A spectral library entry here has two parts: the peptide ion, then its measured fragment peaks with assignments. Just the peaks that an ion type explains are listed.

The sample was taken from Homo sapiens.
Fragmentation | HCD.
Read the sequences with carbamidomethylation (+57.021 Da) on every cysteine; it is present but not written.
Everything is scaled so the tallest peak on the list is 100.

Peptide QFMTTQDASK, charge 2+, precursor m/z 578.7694
120.081 77 F immonium
129.103 100 y1-H2O
130.087 26 y1-NH3
147.113 23 y1
216.134 6 y2-H2O
234.145 24 y2
305.184 31 y3
345.140 6 int(TQD)
420.211 34 y4
530.258 6 y5-H2O
531.244 23 y5-NH3
548.268 18 y5
649.315 42 y6
750.365 62 y7
863.402 8 y8-H2O
881.396 9 y8
Estimated confidence: 99%

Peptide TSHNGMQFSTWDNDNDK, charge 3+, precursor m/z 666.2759
101.072 17 Q immonium
104.054 12 M immonium
110.072 23 H immonium
120.081 100 F immonium
129.103 72 y1-H2O
130.086 13 y1-NH3
147.113 10 y1
159.091 63 W immonium
171.076 11 b2-H2O
262.141 10 y2
445.169 14 y7-NH3++
605.249 45 y5
628.249 31 b6
720.280 77 y6
756.308 48 b7
906.363 63 y7
1007.405 16 y8
1091.466 15 b10
1094.437 10 y9
Estimated confidence: 99%

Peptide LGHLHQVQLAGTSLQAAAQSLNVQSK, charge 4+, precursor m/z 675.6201
362.204 29 y3
443.245 21 y8-H2O++
457.255 31 b8++
513.793 36 b9++
549.314 37 b10++
575.315 37 y5
577.824 29 b11++
662.857 58 b13-H2O++
671.860 30 b13++
688.396 29 y6
719.404 25 b14-H2O++
719.906 29 b14-H2O++ 13C
775.430 65 y7
785.441 21 b7
792.436 29 b15++
793.405 100 y16-NH3++
886.471 26 y8-NH3
903.489 37 y8
974.524 55 y9
1071.586 29 y21++
Estimated confidence: 99%